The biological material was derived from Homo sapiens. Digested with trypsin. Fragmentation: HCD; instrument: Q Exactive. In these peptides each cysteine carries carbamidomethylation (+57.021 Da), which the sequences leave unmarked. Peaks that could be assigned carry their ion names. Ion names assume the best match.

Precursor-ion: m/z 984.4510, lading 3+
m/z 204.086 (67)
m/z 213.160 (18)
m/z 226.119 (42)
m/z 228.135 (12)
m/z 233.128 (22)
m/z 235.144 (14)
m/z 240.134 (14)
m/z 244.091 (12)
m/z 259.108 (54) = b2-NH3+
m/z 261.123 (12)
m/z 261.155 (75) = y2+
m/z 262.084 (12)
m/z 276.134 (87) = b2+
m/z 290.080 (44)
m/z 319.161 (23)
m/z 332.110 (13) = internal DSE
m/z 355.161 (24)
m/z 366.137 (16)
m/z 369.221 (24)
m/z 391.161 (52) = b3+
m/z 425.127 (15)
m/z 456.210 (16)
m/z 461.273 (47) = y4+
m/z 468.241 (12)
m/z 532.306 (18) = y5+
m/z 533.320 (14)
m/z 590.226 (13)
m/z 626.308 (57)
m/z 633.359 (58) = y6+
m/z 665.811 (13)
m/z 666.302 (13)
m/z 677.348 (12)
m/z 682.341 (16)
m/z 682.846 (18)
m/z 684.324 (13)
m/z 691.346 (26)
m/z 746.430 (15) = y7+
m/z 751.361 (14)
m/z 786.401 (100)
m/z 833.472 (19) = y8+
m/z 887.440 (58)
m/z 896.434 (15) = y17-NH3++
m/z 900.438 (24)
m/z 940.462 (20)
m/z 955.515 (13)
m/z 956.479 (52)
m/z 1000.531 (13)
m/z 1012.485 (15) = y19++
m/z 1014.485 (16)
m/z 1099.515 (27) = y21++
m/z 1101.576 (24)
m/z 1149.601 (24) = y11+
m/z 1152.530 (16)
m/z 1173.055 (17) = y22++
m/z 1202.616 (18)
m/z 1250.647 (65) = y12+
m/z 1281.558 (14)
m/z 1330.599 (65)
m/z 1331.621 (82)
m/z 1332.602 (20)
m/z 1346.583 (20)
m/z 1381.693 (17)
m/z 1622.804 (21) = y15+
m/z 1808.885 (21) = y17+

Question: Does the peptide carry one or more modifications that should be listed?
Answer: The answer is no.

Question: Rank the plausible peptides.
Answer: FQDSEFSSSQGEDEKTSQTSLTASINK - confident

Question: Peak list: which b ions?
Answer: b2 and b3.

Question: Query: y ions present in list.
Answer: y2, y4, y5, y6, y7, y8, y11, y12, y15, y17, y19, y21 and y22.

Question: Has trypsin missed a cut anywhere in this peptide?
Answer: Total missed: 1 (after K15).

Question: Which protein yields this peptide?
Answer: Soluble lamin-associated protein of 75 kDa (FAM169A, Q9Y6X4), residues 342 to 368.